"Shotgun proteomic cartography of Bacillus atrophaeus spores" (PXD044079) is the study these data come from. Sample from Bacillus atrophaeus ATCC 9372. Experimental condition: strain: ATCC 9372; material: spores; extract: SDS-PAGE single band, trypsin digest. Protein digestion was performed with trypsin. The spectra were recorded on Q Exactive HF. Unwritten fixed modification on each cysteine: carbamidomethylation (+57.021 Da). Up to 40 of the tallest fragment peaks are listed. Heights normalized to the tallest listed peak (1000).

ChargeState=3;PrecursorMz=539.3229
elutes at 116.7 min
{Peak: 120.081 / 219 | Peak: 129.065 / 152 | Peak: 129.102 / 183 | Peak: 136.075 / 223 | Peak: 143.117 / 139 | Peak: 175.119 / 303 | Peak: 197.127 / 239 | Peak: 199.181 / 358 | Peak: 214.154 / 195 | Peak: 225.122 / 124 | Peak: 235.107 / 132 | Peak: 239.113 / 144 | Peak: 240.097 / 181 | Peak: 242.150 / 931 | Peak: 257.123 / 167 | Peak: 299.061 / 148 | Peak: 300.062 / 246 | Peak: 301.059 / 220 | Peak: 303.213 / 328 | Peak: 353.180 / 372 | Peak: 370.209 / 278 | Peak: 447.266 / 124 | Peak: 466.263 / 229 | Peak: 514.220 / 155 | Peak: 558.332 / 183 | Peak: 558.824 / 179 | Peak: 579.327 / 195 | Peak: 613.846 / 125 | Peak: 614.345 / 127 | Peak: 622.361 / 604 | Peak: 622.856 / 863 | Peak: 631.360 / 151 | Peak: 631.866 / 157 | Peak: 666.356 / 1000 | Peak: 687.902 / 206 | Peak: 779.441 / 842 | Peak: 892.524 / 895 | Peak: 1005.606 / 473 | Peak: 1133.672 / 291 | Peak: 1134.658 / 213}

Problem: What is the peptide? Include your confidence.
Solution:
* AGLIQQILLSFEKR | very high, 99%

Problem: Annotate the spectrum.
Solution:
120.081: imm(F)
129.065: b2
175.119: y1
214.154: a3
235.107: int(SF)
242.150: b3
257.123: int(QQ)
303.213: y2
370.209: int(IQQ)
466.263: b5-17
558.332: y9-18(2+)
558.824: y9-17(2+)
579.327: y4
622.361: y10-18(2+)
622.856: y10-17(2+)
631.360: y10(2+)
631.866: y10(2+) isotope
666.356: y5
687.902: y11(2+)
779.441: y6
892.524: y7
1005.606: y8
1133.672: y9

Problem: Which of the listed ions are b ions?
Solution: b2 and b3.

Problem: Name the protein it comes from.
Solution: Bifunctional ligase/repressor BirA (birA, A0ABN3Z9T0), residues 244 to 257.

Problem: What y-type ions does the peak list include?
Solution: y1, y2, y4, y5, y6, y7, y8, y9, y10 and y11.

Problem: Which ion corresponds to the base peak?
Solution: Ion y5 is the peak at m/z 666.356: the last 5 residues (SFEKR), charge 1+.